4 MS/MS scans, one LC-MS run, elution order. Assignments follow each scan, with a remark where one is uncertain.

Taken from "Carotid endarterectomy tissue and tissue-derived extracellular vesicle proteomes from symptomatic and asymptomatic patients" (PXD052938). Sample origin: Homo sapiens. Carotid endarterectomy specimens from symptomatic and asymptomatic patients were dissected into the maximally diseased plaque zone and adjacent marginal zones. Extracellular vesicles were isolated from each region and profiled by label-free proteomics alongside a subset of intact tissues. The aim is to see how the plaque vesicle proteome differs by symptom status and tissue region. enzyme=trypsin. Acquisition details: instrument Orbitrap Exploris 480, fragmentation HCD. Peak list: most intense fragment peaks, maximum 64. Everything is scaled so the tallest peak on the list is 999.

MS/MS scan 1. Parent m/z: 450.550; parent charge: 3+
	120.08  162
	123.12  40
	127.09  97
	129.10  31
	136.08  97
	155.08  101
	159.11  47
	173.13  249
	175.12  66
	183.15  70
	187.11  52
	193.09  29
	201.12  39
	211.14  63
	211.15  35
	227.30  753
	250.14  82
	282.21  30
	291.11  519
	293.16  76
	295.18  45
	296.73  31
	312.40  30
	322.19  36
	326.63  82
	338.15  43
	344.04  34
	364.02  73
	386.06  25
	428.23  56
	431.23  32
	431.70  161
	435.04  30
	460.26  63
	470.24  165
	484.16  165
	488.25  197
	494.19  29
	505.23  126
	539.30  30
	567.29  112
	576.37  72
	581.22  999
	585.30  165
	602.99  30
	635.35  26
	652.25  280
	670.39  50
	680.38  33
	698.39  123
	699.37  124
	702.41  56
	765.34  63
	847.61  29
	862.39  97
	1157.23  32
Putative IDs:
* GPSVFPLAPC[Cysteinyl]SR, 90%
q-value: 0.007; Measured neutral mass: 1348.628 Da
Fragment matches: 581.22 y4, 291.11 y4++, 652.25 y5, 488.25 b5, 585.30 b6, 484.16 y3, 470.24 b5-H2O, 120.08 immonium F, 431.70 y7++, 505.23 y8++, 698.39 b7, 567.29 b6-H2O, 155.08 b2, 127.09 a2, 862.39 y7, 326.63 y5++, 183.15 int. PL-CO, 175.12 y1, 765.34 y6, 211.14 int. PL, 460.26 a5, 187.11 int. SV, 670.39 a7, 159.11 int. SV-CO, 680.38 b7-H2O, 431.23 int. PSVF

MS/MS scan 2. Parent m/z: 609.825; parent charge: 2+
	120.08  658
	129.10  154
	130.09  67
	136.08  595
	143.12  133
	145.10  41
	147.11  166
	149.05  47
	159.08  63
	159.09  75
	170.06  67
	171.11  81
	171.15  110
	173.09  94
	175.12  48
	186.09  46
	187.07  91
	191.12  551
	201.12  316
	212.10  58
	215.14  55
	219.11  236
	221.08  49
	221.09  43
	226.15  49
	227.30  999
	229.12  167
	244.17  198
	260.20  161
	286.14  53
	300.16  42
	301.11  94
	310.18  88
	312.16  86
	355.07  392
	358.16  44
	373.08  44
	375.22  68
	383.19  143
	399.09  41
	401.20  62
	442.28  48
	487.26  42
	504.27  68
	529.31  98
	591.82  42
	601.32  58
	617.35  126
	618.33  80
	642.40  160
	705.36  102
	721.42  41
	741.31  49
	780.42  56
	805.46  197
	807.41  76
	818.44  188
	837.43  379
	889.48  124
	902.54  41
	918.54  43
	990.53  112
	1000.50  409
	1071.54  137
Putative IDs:
* DLTALSNM[Oxidation]LPK, 75%
Measured neutral mass: 1217.635 Da
Fragment matches: 201.12 a2, 244.17 y2, 818.44 y7, 229.12 b2, 147.11 y1, 129.10 y1-H2O, 383.19 b4-H2O, 889.48 y8, 990.53 y9, 705.36 y6, 312.16 b3-H2O, 618.33 y5, 130.09 y1-NH3, 401.20 b4, 601.32 b6, 226.15 y2-H2O

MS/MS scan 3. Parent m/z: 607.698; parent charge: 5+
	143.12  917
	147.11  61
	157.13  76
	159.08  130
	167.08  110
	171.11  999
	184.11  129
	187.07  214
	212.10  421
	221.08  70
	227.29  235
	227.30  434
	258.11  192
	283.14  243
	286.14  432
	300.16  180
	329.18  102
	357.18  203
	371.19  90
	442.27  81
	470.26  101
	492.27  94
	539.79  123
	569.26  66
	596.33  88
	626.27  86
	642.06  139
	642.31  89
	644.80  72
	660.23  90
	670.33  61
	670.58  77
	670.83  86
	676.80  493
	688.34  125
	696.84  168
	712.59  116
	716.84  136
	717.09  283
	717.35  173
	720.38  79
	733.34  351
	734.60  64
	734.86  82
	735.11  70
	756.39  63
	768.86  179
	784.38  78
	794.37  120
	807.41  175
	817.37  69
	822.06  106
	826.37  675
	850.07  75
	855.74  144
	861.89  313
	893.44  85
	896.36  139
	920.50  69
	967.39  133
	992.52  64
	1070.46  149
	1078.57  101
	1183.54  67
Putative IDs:
* VADALTNAVAHVDDM[Oxidation]PNALSALSDLHAHK with a sodium ion in place of a proton (+21.982 Da); the site is not settled, 35%
* VADALTNAVAHVDDMP[Oxidation]NALSALSDLHAHK plus a sodium ion in place of a proton (+21.982 Da), site not determined, 5%
Measured neutral mass: 3033.454 Da
Fragment matches for the first candidate: 171.11 b2, 143.12 a2, 286.14 b3, 283.14 int. PNA, 357.18 b4, 258.11 int. ADA, 300.16 int. DAL, 807.41 y7, 855.74 y24+++, 539.79 y10++, 822.06 y23+++, 329.18 a4, 470.26 b5, 1078.57 y10, 492.27 y4, 371.19 int. ADAL, 596.33 y11++, 893.44 y25+++, 442.27 a5, 720.38 y6, 920.50 y8, 756.39 b8, 147.11 y1

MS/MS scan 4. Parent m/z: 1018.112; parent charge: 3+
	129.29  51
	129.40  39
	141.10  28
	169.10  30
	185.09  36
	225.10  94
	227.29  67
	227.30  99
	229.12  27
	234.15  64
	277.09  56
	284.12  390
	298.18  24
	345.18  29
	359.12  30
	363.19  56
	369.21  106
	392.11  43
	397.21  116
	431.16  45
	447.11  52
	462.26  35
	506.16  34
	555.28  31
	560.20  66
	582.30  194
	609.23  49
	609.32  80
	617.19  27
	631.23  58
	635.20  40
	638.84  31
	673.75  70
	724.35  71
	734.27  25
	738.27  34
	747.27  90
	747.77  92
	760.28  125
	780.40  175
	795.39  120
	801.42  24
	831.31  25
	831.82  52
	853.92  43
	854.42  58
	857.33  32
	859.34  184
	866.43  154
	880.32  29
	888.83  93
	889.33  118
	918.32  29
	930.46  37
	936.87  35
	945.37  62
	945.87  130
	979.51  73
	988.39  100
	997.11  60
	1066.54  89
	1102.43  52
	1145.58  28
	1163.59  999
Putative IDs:
* SHC[Cysteinyl]IAEVENDEM[Oxidation]PADLPSLAADFVESK, 90%
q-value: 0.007; Organism: Homo sapiens; Measured neutral mass: 3051.314 Da
Fragment matches: 1163.59 y11, 284.12 int. PAD, 582.30 y11++, 859.34 b7, 780.40 y15++, 866.43 y8, 945.87 b16++ 13C, 760.28 b6, 795.39 y7, 889.33 b15++ 13C, 397.21 int. PADL, 369.21 int. PSLA, 988.39 b8, 225.10 b2, 888.83 b15++, 747.77 b12++ 13C, 747.27 b12++, 1066.54 y10, 609.32 y5, 979.51 y9, 724.35 y6, 673.75 b11++, 560.20 b4, 234.15 y2, 945.37 b16++, 631.23 b5, 854.42 y16++ 13C, 363.19 y3, 277.09 int. EM[Oxidation], 1102.43 b9, 447.11 b3, 609.23 b10++, 431.16 int. M[Oxidation]PAD, 392.11 int. DEM[Oxidation], 853.92 y16++, 185.09 int. PS, 936.87 b16-NH3++, 462.26 y4, 506.16 int. NDEM[Oxidation], 738.27 b12-H2O++, 555.28 int. PSLAAD, 638.84 y12++, 359.12 int. END, 169.10 int. PA, 345.18 y3-H2O, 880.32 b15-NH3++, 1145.58 y11-H2O, 141.10 int. PA-CO, 229.12 int. EV, 831.31 b14++, 298.18 int. LPS